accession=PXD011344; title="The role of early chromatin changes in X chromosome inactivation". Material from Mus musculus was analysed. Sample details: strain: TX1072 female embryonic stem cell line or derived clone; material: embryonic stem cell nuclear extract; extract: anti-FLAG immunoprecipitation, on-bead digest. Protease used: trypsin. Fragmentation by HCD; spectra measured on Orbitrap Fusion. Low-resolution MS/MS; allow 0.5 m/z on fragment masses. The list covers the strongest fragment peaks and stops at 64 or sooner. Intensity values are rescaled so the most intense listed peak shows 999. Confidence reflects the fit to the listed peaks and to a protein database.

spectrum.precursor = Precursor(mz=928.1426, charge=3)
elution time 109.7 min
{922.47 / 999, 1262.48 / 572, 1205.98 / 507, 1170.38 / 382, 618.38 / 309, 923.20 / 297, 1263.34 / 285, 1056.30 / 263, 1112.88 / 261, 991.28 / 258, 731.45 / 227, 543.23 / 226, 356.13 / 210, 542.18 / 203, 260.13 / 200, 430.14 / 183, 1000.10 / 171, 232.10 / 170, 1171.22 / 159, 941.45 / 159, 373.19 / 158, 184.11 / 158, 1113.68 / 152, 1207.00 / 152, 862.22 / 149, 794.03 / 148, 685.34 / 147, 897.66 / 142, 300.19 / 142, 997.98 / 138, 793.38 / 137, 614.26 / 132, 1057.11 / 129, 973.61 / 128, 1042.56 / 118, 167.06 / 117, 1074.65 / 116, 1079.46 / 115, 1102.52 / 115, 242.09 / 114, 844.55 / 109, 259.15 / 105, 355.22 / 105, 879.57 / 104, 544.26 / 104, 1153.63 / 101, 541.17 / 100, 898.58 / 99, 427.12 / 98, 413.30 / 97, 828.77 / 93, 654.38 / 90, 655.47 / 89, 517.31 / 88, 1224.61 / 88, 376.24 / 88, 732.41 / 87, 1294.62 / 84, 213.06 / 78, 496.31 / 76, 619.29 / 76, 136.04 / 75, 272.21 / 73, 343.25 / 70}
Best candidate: QMLADLIQFHPGESLEEILTSSAPR
Probability: 99%
PTMs: none; Calculated monoisotopic mass: 2781.4007 Da; Precursor error: +1.9 ppm; Source protein: IQ motif containing GTPase activating protein 3 (Iqgap3, F8VQ29); Protein positions: 1372-1396; Protein's organism: Mus musculus
Assigned peaks: 272.21 = y2; 343.25 = y3; 430.14 = y4; 517.31 = y5; 259.15 = y5²⁺; 618.38 = y6; 731.45 = y7; 844.55 = y8; 973.61 = y9; 1102.52 = y10; 793.38 = y15²⁺; 862.22 = y16²⁺; 1056.30 = y19²⁺; 1112.88 = y20²⁺; 1170.38 = y21²⁺; 1205.98 = y22²⁺; 1262.48 = y23²⁺; 260.13 = b2; 373.19 = b3; 1294.62 = b11; 242.09 = b2-H2O; 355.22 = b3-H2O; 541.17 = b5-H2O; 654.38 = b6-H2O; 1042.56 = b9-H2O; 232.10 = a2; 922.47 = prec-H2O³⁺; 619.29 = y6 M+1; 732.41 = y7 M+1